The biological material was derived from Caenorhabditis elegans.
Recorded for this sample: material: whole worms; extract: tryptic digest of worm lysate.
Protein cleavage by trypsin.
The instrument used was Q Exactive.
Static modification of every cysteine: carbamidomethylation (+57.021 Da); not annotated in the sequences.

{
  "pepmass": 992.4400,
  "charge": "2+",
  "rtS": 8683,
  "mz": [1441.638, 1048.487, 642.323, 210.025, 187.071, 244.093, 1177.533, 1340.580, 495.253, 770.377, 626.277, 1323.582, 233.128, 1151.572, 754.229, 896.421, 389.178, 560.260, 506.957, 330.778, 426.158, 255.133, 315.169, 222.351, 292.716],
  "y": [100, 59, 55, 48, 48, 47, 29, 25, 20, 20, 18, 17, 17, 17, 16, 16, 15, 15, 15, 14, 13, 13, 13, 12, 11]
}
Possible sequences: {"EAGEGVTYEFMQFSNFK": "90%"}
Modified residues: none | Chemical formula: C90H126N20O29S | Calculated mass: 1982.8720 Da | Matched intensity: 64% | Cleavages seen: 7 of 16 | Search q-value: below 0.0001 | From protein: N-acyl-aliphatic-L-amino acid amidohydrolase (C06A6.4, Q17686) | Position in protein: 291-307 | Measured neutral mass: 1982.865 Da | Order taken from the database: E1-V6, F10-M11, S14-K17
Annotated peaks: 495.253 is y(4) | 642.323 is y(5) | 770.377 is y(6) | 1048.487 is y(8) | 1177.533 is y(9) | 1340.580 is y(10) | 1441.638 is y(11) | 426.158 is b(5)-H2O | 626.277 is b(7)-H2O | 187.071 is internal GE | 244.093 is internal GEG